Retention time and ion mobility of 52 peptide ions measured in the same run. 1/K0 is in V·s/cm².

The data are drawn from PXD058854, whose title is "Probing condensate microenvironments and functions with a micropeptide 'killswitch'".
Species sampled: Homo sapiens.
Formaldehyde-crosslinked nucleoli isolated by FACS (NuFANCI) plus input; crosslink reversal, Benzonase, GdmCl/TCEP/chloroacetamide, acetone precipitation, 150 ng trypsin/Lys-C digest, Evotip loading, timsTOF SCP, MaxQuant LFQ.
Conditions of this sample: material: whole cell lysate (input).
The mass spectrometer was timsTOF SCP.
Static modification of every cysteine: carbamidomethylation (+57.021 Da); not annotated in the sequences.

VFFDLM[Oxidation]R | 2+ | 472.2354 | 38.0 min | 0.807
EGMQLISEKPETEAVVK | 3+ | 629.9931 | 32.0 min | 0.865
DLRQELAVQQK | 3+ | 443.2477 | 25.0 min | 0.748
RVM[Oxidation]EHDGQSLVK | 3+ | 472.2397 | 11.7 min | 0.777
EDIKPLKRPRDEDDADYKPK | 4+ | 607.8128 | 14.7 min | 0.881
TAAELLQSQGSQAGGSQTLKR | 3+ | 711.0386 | 23.8 min | 0.985
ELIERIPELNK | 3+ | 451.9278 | 33.6 min | 0.757
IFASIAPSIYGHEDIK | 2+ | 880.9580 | 39.2 min | 1.204
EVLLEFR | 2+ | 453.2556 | 37.8 min | 0.830
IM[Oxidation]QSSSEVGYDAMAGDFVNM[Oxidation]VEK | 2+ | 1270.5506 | 43.5 min | 1.325
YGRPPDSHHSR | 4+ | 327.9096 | 10.4 min | 0.691
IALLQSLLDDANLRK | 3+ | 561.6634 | 53.7 min | 0.828
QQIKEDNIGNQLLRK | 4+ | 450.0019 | 24.8 min | 0.771
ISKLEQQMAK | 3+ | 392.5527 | 15.0 min | 0.727
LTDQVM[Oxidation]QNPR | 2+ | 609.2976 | 13.5 min | 0.916
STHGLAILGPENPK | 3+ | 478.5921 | 28.7 min | 0.801
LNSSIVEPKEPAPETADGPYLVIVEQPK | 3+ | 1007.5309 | 43.6 min | 1.089
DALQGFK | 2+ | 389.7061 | 22.5 min | 0.712
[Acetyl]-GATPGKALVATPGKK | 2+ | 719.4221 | 21.9 min | 1.052
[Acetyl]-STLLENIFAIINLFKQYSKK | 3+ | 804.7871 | 65.3 min | 1.037
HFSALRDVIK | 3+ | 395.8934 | 26.3 min | 0.711
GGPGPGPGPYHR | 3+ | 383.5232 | 12.8 min | 0.651
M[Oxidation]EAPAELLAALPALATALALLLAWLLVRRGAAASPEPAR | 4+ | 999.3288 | 66.8 min | 1.226
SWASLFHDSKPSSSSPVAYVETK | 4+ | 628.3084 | 40.1 min | 0.916
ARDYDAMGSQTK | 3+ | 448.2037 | 12.2 min | 0.706
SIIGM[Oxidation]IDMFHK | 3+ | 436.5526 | 41.0 min | 0.732
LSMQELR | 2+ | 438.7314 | 25.4 min | 0.797
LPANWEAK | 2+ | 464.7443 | 21.9 min | 0.808
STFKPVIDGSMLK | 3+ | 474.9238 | 35.7 min | 0.781
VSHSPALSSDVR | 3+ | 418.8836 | 15.2 min | 0.712
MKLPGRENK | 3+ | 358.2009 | 12.3 min | 0.701
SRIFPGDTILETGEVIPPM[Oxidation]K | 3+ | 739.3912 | 43.9 min | 0.998
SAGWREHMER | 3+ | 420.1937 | 13.2 min | 0.721
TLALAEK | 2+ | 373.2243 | 22.7 min | 0.734
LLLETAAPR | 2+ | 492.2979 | 29.8 min | 0.842
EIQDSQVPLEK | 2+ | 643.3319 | 22.9 min | 0.933
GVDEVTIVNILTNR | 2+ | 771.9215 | 52.3 min | 1.071
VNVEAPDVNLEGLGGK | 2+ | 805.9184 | 39.4 min | 1.058
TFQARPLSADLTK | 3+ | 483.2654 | 28.1 min | 0.762
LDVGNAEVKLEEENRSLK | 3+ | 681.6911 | 30.7 min | 0.944
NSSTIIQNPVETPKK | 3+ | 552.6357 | 23.7 min | 0.830
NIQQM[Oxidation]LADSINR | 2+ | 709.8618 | 32.7 min | 0.984
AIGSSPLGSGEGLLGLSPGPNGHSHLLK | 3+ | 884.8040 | 42.8 min | 1.063
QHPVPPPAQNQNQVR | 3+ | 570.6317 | 13.0 min | 0.807
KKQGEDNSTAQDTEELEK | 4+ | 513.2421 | 12.5 min | 0.808
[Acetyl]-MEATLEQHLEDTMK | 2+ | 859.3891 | 47.0 min | 1.136
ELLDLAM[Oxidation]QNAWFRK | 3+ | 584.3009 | 44.9 min | 0.852
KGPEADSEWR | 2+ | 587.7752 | 14.2 min | 0.894
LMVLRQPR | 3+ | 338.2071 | 21.6 min | 0.690
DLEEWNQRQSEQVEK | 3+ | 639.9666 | 22.8 min | 0.822
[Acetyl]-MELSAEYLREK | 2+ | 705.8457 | 40.1 min | 1.033
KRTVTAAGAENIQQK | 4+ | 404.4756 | 11.9 min | 0.742